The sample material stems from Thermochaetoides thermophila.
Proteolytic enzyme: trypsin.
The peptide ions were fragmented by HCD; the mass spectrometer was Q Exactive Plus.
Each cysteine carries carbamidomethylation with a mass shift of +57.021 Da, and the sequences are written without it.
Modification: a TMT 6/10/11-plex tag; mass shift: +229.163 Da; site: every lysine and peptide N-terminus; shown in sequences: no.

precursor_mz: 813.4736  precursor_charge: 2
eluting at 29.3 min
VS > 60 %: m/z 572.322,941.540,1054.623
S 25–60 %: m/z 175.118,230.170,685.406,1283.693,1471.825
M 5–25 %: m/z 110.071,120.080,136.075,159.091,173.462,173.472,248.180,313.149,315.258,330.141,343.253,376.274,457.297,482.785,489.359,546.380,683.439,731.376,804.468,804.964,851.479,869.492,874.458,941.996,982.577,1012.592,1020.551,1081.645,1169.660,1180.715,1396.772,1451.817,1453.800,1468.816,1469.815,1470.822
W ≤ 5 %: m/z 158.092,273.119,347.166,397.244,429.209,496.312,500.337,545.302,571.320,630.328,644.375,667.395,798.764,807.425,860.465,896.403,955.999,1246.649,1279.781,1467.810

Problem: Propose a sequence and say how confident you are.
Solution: INDIPSLVVVGDR
Confidence: confident
Close rivals: n/a

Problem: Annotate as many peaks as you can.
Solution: b3 at 572.322 | y10 at 1054.623 | y9 at 941.540 | cleaved tag at 230.170 | b4 at 685.406 | y12 at 1283.693 | y1 at 175.118 | p-NH3 2+ at 804.964 | b1 at 343.253 | b8 at 1081.645 | a1 at 315.258 | b7 at 982.577 | p-H2O 2+ at 804.468 | b9 at 1180.715 | b12 at 1451.817 | y11 at 1169.660 | b2 at 457.297 | b6 at 869.492 | y3-NH3 at 330.141 | b6-H2O at 851.479 | y4-NH3 at 429.209 | internal PSLVV at 496.312 | b4-H2O at 667.395 | internal PSLV at 397.244 | y1-NH3 at 158.092 | y5 at 545.302 | b10 at 1279.781 | y2-NH3 at 273.119 | y3 at 347.166 | y6 at 644.375

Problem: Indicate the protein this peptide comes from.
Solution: Putative universal stress protein (CTHT_0042380, G0SAI2, Chaetomium thermophilum), residues 191 to 203.

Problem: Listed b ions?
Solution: b1, b2, b3, b4, b6, b7, b8, b9, b10 and b12.

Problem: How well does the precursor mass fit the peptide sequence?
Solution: Calculated m/z: 813.4748; error: -1.5 ppm.

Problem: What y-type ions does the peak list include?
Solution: y1, y3, y5, y6, y9, y10, y11 and y12.